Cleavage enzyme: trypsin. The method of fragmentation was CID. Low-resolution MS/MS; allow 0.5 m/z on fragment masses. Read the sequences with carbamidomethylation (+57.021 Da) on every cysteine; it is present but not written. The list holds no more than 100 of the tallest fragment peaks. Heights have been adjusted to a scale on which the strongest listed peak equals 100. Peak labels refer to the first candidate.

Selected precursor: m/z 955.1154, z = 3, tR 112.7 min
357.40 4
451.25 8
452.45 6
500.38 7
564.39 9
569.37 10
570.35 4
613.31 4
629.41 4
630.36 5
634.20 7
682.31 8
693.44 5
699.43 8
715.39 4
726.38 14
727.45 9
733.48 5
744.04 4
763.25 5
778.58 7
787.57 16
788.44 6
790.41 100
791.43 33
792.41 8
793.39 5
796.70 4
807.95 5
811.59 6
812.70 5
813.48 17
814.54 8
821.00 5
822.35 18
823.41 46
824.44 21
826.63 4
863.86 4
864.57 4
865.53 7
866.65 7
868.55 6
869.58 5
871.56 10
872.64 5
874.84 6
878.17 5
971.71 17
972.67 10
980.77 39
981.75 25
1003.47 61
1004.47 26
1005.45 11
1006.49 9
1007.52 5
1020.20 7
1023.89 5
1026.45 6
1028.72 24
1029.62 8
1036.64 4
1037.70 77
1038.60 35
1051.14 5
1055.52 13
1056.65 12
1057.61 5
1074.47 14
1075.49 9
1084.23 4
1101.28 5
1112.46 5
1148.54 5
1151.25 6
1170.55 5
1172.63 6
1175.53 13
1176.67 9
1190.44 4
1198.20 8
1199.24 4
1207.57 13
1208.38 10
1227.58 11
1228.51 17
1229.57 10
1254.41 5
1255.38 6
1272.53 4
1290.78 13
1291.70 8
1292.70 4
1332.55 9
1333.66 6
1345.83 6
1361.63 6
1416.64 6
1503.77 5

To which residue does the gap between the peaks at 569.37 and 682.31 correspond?
The interval measures 112.94 and matches leucine or isoleucine (L/I), residue mass 113.08.

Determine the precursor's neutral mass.
2862.324 Da, calculated as (m/z − 1.00728) × 3.

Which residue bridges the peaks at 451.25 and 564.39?
A residue mass of 113.08, that of leucine or isoleucine (L/I), matches the observed gap of 113.14.

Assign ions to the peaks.
790.41 = y6; 1037.70 = b19++; 1003.47 = y8; 980.77 = b18++; 791.43 = y6 iso1; 1004.47 = y8 iso1; 813.48 = b7; 787.57 = b14++; 1074.47 = y9; 1207.57 = b22++; 1175.53 = y10; 1055.52 = b9; 1227.58 = b11; 569.37 = b5; 564.39 = y4; 1176.67 = y10 iso1; 1332.55 = y23++; 1075.49 = y9 iso1; 1198.20 = b22-H2O++; 451.25 = y3; 814.54 = b7 iso1; 682.31 = b6; 1361.63 = y12; 1112.46 = b10; 693.44 = y5; 1272.53 = y11-H2O; 570.35 = b5 iso1

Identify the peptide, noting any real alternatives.
SLRPDLMIEGDM(ox)QADTAVNPEIM(ox)ER, probability 98%

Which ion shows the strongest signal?
At m/z 790.41: y6, corresponding to the last 6 residues (PEIMER), charge 1+.

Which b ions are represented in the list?
b5, b6, b7, b9, b10, b11, b14, b18, b19 and b22.